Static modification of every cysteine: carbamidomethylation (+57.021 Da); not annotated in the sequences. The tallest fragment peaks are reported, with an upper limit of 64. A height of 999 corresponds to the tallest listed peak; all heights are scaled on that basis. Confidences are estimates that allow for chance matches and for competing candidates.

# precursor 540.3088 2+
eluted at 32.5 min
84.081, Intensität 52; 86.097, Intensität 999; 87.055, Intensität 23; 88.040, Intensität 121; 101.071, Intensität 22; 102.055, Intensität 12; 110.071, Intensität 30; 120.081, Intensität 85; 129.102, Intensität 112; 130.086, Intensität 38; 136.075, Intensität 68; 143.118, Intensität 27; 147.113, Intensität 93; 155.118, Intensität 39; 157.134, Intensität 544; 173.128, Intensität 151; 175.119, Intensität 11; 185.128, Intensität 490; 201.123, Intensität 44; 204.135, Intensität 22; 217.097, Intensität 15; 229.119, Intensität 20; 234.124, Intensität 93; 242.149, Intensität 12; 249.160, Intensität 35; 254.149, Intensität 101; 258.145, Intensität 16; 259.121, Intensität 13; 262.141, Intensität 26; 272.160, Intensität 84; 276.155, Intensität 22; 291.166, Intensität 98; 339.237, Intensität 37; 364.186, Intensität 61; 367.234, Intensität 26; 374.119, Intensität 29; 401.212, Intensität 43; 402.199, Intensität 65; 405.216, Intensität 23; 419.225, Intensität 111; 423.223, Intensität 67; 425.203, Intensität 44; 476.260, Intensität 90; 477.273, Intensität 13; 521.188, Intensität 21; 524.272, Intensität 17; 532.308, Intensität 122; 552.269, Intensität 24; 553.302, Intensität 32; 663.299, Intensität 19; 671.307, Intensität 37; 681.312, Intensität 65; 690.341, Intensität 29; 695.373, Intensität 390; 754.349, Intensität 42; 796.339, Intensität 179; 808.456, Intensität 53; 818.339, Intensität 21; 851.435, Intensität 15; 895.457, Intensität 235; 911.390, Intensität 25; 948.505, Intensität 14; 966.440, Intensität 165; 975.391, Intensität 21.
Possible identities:
1) LASIYIQSGK: high
Modified residues: none
Calculated mass: 1078.6023 Da
Mass error: +0.7 ppm
Matched intensity: 68%
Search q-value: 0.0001
Species: Sordaria macrospora
Assignments: 84.081 is Imm-K-NH3; 86.097 is Imm-L/I; 101.071 is Imm-Q; 129.102 is y1-H2O; 130.086 is y1-NH3; 136.075 is Imm-Y; 147.113 is y1; 157.134 is a2; 173.128 is internal-SI-CO; 185.128 is b2; 201.123 is internal-SI; 204.135 is y2; 242.149 is internal-IQ; 254.149 is b3-H2O; 258.145 is y5-NH3^2; 272.160 is b3; 291.166 is y3; 364.186 is internal-SIY; 367.234 is b4-H2O; 401.212 is y4-H2O; 402.199 is y4-NH3; 405.216 is internal-YIQ; 419.225 is y4; 477.273 is internal-SIYI; 532.308 is y5; 695.373 is y6; 808.456 is y7; 948.505 is y9-H2O
Probable co-eluting peptide: IAVDEEFEK (2+, m/z 540.27): 276.155 is y2; 423.223 is y3; 552.269 is y4; 681.312 is y5; 796.339 is y6; 966.440 is y8

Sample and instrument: The sample comes from Sordaria macrospora. Recorded for this sample: strain: R19027 (wild type); genotype: wild type; genome: PRJNA391581; material: mycelium; time: 7 days; medium: BMM liquid medium; method: trypsin digestion, pH 8. The protease here was trypsin.